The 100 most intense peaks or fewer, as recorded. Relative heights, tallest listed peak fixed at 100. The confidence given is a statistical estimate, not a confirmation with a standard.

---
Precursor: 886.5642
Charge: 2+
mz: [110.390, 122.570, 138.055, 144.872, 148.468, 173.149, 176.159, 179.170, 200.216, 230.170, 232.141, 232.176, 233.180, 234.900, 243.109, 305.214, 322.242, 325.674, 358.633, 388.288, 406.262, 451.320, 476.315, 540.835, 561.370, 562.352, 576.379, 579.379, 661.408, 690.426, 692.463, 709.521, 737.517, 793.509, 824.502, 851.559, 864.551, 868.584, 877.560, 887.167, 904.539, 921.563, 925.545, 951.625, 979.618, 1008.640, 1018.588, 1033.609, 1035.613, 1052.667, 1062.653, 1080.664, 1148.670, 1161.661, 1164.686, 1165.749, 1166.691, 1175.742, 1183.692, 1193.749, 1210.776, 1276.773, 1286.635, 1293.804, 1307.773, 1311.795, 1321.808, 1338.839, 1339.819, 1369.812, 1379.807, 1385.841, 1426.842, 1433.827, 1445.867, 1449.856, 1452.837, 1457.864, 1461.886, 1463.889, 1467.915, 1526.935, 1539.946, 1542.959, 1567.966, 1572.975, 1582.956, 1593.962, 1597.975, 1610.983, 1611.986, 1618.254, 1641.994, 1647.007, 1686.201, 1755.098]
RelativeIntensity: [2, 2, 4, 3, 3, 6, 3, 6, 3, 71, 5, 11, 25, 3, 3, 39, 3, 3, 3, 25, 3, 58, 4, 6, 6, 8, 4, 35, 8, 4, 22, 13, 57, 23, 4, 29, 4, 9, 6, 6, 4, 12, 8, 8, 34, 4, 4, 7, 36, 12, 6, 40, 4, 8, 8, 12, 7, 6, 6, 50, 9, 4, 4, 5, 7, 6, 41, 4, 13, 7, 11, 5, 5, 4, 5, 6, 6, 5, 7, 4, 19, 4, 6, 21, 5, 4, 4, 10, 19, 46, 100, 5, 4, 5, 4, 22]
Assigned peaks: [(243.109, "internal NQ"), (305.214, "cleaved tag"), (451.320, "y1"), (540.835, "b4^2"), (561.370, "y2-18"), (562.352, "y2-17"), (579.379, "y2"), (661.408, "b6^2"), (692.463, "y3"), (709.521, "a1"), (737.517, "b1"), (793.509, "y4"), (851.559, "b2"), (877.560, "p-18^2"), (904.539, "y5-17"), (921.563, "y5"), (951.625, "a3"), (979.618, "b3"), (1018.588, "y6-17"), (1035.613, "y6"), (1052.667, "a4"), (1062.653, "b4-18"), (1080.664, "b4"), (1165.749, "a5"), (1175.742, "b5-18"), (1193.749, "b5"), (1321.808, "b6")]
Best hit: (tmtpro)-K(tmtpro)NQTLQK(tmtpro) [firm, 99%]
Modified residues: a TMTpro tag on the N-terminus, a TMTpro tag on K1 and a TMTpro tag on K7; Explained intensity: 46%; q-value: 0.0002; Observed mass: 1771.114 Da; Residues whose order the peaks leave open: none

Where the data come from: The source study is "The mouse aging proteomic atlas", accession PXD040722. The sample derives from Mus musculus. Experimental condition: strain: C57BL/6J; genotype: wild type; mixed in run: ages 6, 15, 24 and 30 months. Proteolysis was carried out with trypsin. The data come from Orbitrap Fusion Lumos.